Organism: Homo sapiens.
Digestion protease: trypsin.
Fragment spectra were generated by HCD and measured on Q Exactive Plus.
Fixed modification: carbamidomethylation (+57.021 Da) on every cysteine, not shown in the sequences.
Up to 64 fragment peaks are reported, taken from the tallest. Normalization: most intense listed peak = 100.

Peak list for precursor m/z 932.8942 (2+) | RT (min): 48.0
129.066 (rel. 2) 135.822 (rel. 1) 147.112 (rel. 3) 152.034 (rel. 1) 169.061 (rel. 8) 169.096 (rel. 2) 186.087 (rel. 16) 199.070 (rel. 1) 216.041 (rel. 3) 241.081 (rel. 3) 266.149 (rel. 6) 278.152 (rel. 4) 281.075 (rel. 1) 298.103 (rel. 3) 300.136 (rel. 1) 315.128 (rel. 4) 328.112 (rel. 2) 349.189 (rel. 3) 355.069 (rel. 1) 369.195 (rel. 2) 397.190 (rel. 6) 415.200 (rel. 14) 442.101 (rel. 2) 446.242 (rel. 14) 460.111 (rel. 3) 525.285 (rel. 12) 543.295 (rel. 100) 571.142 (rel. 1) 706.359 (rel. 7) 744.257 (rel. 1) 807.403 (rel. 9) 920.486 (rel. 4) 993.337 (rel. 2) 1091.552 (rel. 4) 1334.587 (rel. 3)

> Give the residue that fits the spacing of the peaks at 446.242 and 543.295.
Subtraction gives 97.053, which matches the residue mass of proline (P) (97.053).

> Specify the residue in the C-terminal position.
Residue: lysine (K).

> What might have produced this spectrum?
1. GQESEY[+79.9663]GNITYPPAMK, probability 0.85
2. GQES[+79.9663]EYGNITYPPAMK, probability 0.15

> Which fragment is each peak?
y1 +K: 147.112
y2 +M: 278.152
y3 +A: 349.189
y4 +P: 446.242
y5 +P: 543.295
y6 +Y: 706.359
y7 +T: 807.403
y8 +I: 920.486
y10 +GN: 1091.552
y11 +Y[+79.9663]: 1334.587
b2 +GQ: 186.087
b3 +E: 315.128
b2-NH3: 169.061
b3-NH3: 298.103
int(PA): 169.096
int(PPA): 266.149
int(PAM): 300.136
int(PPAM): 397.190
int(SEY[+79.9663]-H2O): 442.101
int(SEY[+79.9663]): 460.111
Y(ph) immonium: 216.041

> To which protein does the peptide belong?
Tyrosine-protein phosphatase non-receptor type 6 (PTPN6, P29350), residues 531 to 546.